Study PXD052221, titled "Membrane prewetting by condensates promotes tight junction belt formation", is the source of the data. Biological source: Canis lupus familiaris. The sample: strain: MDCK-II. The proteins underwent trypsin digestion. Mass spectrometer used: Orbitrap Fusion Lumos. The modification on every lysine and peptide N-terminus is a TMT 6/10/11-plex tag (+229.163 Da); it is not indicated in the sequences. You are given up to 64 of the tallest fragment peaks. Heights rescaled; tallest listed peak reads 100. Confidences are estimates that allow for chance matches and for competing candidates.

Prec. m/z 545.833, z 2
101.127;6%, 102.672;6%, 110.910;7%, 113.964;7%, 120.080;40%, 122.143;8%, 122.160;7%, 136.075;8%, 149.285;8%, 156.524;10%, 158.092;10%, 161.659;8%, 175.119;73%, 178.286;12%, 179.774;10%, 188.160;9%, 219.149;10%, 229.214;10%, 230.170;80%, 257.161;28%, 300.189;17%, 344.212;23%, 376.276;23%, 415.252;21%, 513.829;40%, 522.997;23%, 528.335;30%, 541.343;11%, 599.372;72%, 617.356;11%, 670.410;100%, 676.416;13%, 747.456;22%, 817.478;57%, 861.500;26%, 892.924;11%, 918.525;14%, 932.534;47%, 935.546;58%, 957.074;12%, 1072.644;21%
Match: NALAAFVR
Confidence in the match: 99%
Alternatives: none in contention
Matched intensity: 57%
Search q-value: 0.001
Protein match: Dihydroxyacetone phosphate acyltransferase (GNPAT, A0A8C0NIX2)
Protein positions: 641-648
Organism: Canis lupus
Precursor neutral mass: 1089.651 Da
Order not fixed by the main ion series: none
What each peak is:
imm F	120.080
y1-NH3	158.092
y1	175.119
cleaved tag	230.170
y2-NH3	257.161
b1	344.212
b2	415.252
b3	528.335
b4	599.372
b5	670.410
y6	676.416
y7	747.456
b6	817.478